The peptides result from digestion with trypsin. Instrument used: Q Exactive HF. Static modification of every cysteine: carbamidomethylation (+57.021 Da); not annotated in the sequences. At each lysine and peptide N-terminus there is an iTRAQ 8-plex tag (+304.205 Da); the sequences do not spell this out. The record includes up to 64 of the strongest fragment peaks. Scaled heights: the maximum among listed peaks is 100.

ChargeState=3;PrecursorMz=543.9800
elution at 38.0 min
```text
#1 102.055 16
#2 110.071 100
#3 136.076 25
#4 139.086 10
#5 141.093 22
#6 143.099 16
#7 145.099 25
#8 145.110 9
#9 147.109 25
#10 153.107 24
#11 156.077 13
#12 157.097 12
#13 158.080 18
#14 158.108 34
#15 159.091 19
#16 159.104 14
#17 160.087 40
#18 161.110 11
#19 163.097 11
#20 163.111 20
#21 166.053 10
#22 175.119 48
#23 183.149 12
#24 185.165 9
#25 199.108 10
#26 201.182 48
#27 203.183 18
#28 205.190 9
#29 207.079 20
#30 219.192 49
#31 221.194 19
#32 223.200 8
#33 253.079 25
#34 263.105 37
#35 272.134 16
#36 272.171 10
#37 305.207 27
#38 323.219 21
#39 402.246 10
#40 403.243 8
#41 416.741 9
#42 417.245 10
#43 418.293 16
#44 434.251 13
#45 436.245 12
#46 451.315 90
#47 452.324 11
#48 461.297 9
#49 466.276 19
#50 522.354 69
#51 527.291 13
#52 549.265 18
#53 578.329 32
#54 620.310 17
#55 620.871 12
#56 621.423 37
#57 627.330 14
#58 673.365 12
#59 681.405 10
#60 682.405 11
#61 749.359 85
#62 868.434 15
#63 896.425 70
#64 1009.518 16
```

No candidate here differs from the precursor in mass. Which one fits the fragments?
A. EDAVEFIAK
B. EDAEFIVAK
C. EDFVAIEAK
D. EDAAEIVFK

EDAEFIVAK (B). The number of matched b and y ions is 4 for A, 8 for B, 3 for C and 3 for D.

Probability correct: 99%
Peak annotations:
| m/z | ion |
|---|---|
| 102.06 | Imm-E |
| 434.25 | b1 |
| 451.32 | y1 |
| 522.35 | y2 |
| 620.31 | b3 |
| 621.42 | y3 |
| 749.36 | b4 |
| 868.43 | a5 |
| 896.43 | b5 |
| 1009.52 | b6 |